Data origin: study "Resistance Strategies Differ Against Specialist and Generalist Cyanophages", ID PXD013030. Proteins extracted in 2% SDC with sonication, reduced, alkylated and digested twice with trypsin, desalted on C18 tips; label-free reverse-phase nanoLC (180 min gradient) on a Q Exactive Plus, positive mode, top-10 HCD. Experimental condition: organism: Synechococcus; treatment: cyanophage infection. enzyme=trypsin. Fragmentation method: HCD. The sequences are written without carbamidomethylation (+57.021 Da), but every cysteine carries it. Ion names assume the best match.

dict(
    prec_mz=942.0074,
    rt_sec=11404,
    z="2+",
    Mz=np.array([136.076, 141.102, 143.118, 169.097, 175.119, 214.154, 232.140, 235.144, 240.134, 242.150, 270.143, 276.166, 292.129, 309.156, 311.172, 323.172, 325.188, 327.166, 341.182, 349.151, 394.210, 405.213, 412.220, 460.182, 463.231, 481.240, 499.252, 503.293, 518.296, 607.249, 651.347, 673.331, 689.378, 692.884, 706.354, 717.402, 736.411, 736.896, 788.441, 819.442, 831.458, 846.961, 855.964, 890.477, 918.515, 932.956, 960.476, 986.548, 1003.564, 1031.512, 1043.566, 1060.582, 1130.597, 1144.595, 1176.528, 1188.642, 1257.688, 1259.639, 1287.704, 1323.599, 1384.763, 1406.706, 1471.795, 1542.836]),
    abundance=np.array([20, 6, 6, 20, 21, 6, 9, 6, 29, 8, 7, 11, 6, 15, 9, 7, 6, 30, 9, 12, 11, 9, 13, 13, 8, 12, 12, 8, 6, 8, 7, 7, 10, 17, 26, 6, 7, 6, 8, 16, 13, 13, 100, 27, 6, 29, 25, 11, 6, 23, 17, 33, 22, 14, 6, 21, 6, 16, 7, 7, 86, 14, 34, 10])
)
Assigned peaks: 141.102 internal-AP-CO | 169.097 internal-AP | 175.119 y1 | 240.134 internal-APA | 242.150 a3 | 270.143 b3 | 276.166 y2 | 311.172 internal-APAA | 323.172 b4-H2O | 325.188 internal-PVQ | 327.166 internal-PAAS | 341.182 b4 | 394.210 b5-H2O | 405.213 y3 | 412.220 b5 | 481.240 b6-H2O | 499.252 b6 | 518.296 y4 | 692.884 y13^2 | 706.354 y6 | 819.442 y7 | 846.961 y17-H2O^2 | 855.964 y17^2 | 890.477 y8 | 1003.564 y9 | 1043.566 y10-NH3 | 1060.582 y10 | 1188.642 y11 | 1287.704 y12 | 1384.763 y13 | 1471.795 y14 | 1542.836 y15
ID: TAPAASPVQGIALGMIETR
Probability: 99%
Mods: none; Elemental formula: C81H139N23O26S; Calculated monoisotopic mass: 1881.9982 Da; Mass error: +1.1 ppm; Backbone bonds with an ion: 16 of 18; Peptide ends: one end was not made by the enzyme